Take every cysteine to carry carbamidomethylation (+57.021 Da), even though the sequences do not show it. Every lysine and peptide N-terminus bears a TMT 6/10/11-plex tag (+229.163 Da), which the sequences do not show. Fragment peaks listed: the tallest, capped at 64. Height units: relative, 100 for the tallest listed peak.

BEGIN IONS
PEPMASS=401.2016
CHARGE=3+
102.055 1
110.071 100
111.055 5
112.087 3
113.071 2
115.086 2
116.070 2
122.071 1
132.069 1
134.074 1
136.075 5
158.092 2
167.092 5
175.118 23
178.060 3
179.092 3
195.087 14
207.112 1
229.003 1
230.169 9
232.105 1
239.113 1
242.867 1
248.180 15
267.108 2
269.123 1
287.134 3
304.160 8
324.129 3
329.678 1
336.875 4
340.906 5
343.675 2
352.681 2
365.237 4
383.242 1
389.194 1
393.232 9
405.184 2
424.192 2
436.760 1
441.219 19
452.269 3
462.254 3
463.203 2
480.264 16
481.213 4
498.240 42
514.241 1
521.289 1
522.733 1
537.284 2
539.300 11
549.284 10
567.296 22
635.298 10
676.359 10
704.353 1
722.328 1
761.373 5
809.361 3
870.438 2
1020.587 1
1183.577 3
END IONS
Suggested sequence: YSSHGHER
Posterior probability: 99%
Formula: C48[13C]4H77N16[15N]O16
From protein: Ubiquitin carboxyl-terminal hydrolase 7 (NEMVEDRAFT_v1g172482, A7SNG8)
Location: 87-94
Precursor neutral mass: 1200.583 Da
Stretches of unproven order: none
Annotated peaks: imm. H at 110.071 | y4 at 498.240 | y1 at 175.118 | b3 at 567.296 | y3 at 441.219 | b2 at 480.264 | internal-HG at 195.087 | a3 at 539.300 | y5 at 635.298 | a4 at 676.359 | b3-H2O at 549.284 | tag ion at 230.169 | b1 at 393.232 | y2 at 304.160 | internal-HG-CO at 167.092 | imm. Y at 136.075 | b5 at 761.373 | y4-NH3 at 481.213 | a1 at 365.237 | internal-GHE at 324.129 | y7 at 809.361 | imm. R-NH3 at 112.087 | b2-H2O at 462.254 | y2-NH3 at 287.134 | a2 at 452.269 | y1-NH3 at 158.092 | b4++ at 352.681 | y3-NH3 at 424.192 | b4-H2O++ at 343.675 | internal-HE at 267.108 | y7++ at 405.184 | internal-HE-CO at 239.113 | imm. E at 102.055 | y6 at 722.328 | b4 at 704.353 | b7++ at 514.241

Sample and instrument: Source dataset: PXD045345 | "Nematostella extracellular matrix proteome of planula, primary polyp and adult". This sample is of Nematostella vectensis origin. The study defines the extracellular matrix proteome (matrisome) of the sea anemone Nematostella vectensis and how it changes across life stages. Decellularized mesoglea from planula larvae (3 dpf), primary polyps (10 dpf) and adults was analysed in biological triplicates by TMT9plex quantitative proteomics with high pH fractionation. Sample conditions: material: decellularized mesoglea (extracellular matrix). The digest was prepared with trypsin. The experiment used Q Exactive as its mass spectrometer.